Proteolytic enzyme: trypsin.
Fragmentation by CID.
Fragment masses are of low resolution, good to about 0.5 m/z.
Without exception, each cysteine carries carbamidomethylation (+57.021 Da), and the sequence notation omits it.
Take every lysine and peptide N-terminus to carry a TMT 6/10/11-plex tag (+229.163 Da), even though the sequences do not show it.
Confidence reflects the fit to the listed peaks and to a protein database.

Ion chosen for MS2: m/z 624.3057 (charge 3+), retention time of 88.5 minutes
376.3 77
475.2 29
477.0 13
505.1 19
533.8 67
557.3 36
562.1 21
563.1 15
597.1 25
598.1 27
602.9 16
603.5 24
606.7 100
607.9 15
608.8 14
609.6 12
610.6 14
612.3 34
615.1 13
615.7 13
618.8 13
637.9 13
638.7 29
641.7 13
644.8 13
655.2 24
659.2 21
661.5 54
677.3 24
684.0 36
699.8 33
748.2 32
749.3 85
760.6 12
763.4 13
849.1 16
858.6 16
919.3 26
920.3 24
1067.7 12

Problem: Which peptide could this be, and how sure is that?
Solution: {"DGMWEAFQDGEK": "99%"}

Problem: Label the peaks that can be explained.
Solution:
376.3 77 y1
475.2 29 unknown
477.0 13 y6^2+
505.1 19 y2 or a3
533.8 67 b7^2+
557.3 36 unknown
562.1 21 y3
563.1 15 unknown
597.1 25 unknown
598.1 27 b8^2+
602.9 16 unknown
603.5 24 unknown
606.7 100 unknown
607.9 15 unknown
608.8 14 unknown
609.6 12 unknown
610.6 14 unknown
612.3 34 unknown
615.1 13 unknown
615.7 13 unknown
618.8 13 unknown
637.9 13 unknown
638.7 29 unknown
641.7 13 unknown
644.8 13 unknown
655.2 24 b9^2+
659.2 21 y4-H2O
661.5 54 unknown
677.3 24 y4
684.0 36 b10^2+
699.8 33 unknown
748.2 32 b11^2+
749.3 85 unknown
760.6 12 unknown
763.4 13 unknown
849.1 16 unknown
858.6 16 unknown
919.3 26 b6
920.3 24 unknown
1067.7 12 unknown

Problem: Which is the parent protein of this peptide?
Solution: Neuronal pentraxin-2 (NPTX2, P47972, Homo sapiens), residues 320 to 331 (other genes whose proteins hold it: 1).

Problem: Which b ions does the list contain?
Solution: b6, b7, b8, b9, b10 and b11.

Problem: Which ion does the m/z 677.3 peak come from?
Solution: The peak at m/z 677.3 is the ion y4, which here means the last 4 residues (DGEK), charge 1+.